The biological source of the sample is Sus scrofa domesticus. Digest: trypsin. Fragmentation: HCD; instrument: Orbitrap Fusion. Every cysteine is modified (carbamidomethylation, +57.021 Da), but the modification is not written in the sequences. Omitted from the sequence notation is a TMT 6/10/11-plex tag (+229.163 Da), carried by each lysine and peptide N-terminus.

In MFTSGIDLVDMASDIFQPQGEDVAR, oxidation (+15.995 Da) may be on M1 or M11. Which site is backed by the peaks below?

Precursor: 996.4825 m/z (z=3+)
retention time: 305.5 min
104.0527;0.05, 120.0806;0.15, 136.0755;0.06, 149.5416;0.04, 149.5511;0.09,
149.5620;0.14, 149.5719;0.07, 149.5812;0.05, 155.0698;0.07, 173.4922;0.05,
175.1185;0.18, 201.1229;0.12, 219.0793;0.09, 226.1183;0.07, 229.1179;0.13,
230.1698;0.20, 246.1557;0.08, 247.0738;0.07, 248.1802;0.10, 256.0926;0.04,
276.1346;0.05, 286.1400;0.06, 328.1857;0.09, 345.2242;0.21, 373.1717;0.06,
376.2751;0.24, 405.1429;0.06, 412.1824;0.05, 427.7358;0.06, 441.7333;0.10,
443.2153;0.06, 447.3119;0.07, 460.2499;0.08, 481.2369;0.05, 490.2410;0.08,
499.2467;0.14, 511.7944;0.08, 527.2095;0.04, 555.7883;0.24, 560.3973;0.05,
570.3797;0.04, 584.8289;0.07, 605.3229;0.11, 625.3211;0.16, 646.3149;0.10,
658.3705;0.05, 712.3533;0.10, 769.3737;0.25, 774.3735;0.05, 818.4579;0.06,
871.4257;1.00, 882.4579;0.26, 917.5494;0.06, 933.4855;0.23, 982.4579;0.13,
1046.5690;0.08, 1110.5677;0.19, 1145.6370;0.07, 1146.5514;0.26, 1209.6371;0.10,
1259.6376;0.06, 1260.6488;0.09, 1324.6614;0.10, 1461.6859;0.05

Fits M1, not M11: b5 at 769.3737, b6 at 882.4579 and b8 at 1110.5677. M1 bears the modification, and the peptide is M[+15.9949]FTSGIDLVDMASDIFQPQGEDVAR.

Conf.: almost certain
Explained peaks:
- 104.0527: Imm-M
- 120.0806: Imm-F
- 175.1185: y1
- 201.1229: ID-CO internal
- 219.0793: DM-CO internal
- 226.1183: QP internal
- 229.1179: ID internal
- 230.1698: intact tag
- 246.1557: y2
- 247.0738: DM internal
- 276.1346: FQ internal
- 286.1400: GID internal
- 328.1857: DLV internal
- 345.2242: y3
- 373.1717: SGID internal
- 405.1429: DMAS internal
- 412.1824: PQGE internal
- 443.2153: DLVD internal
- 460.2499: y4
- 527.2095: PQGED internal
- 625.3211: b3
- 646.3149: y6
- 712.3533: b4
- 769.3737: b5
- 774.3735: y7
- 818.4579: b6-CH4SO
- 871.4257: y8
- 882.4579: b6
- 933.4855: b7-CH4SO
- 982.4579: y9-NH3
- 1046.5690: b8-CH4SO
- 1110.5677: b8
- 1145.6370: b9-CH4SO
- 1146.5514: y10
- 1209.6371: b9
- 1259.6376: y11
- 1260.6488: y11 iso1
- 1324.6614: b10
- 1461.6859: y13